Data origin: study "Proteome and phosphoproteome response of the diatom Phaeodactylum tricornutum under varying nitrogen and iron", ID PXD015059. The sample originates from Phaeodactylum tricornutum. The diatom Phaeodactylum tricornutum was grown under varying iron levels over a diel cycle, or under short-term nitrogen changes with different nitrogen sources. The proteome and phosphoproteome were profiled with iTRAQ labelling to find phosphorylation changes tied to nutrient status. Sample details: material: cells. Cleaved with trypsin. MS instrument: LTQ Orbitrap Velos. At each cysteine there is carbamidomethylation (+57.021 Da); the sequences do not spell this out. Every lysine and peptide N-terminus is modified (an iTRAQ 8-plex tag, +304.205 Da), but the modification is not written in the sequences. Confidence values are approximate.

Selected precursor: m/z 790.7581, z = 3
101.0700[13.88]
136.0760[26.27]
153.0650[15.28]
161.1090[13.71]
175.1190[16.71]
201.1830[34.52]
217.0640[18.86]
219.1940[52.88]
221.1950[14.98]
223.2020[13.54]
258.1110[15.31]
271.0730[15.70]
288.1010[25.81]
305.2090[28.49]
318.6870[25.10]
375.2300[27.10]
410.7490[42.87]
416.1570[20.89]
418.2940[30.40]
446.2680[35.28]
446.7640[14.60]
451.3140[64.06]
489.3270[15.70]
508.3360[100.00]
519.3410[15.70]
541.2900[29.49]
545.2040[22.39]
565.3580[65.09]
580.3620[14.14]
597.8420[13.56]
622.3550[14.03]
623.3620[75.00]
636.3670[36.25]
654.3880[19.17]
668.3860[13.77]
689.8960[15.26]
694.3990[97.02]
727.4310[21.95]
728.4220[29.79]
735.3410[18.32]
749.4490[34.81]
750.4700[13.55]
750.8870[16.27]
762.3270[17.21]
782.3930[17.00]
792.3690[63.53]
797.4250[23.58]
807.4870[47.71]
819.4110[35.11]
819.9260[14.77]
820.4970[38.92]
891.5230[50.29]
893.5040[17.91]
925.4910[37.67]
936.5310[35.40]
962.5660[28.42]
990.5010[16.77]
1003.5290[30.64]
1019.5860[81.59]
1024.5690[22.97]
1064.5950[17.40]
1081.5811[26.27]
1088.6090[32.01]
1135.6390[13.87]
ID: YSIEQVGVTVDFYGGK - 99%
PTMs: only the fixed ones
Calculated mass: 2369.2728 Da
Precursor error: -8.6 ppm
Explained intensity: 24%
Source protein: Photosystem II CP47 reaction center protein (psbB, A0A6B9XNA4)
Residues: 390-405
Species: Phaeodactylum tricornutum
Order not fixed by the main ion series: Y1-I3, V8-V10, D11-F12
Peak identities: {"451.3140": "y1", "508.3360": "y2", "565.3580": "y3", "728.4220": "y4", "990.5010": "y6", "668.3860": "b3", "797.4250": "b4", "925.4910": "b5", "1024.5690": "b6", "1081.5811": "b7", "101.0700": "imm Q", "136.0760": "imm Y", "305.2090": "whole tag"}